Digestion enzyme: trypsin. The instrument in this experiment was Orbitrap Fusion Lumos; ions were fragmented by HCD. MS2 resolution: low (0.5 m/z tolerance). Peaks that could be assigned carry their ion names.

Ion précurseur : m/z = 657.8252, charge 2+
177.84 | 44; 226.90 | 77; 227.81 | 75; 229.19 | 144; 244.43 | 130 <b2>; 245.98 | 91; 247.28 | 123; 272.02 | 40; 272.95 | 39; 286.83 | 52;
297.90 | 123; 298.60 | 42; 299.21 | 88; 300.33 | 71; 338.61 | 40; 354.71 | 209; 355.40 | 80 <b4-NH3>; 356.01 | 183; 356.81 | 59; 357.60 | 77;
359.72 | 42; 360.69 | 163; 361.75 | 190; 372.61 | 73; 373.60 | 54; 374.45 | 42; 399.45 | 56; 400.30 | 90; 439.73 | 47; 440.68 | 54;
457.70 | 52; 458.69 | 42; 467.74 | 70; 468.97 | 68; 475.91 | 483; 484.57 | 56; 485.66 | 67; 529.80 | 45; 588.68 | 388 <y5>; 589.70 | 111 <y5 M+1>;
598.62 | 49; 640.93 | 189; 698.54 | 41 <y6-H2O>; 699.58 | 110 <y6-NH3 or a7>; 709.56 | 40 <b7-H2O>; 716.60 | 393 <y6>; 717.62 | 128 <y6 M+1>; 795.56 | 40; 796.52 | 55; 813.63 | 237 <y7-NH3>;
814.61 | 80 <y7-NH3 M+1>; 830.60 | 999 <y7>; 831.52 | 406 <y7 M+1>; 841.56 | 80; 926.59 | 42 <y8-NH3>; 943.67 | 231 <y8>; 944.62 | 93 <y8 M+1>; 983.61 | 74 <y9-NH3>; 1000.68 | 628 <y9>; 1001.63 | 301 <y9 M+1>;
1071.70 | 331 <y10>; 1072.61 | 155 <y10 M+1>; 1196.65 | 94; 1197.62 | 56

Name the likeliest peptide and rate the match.
1. ENAGLNQIDNAR | near certain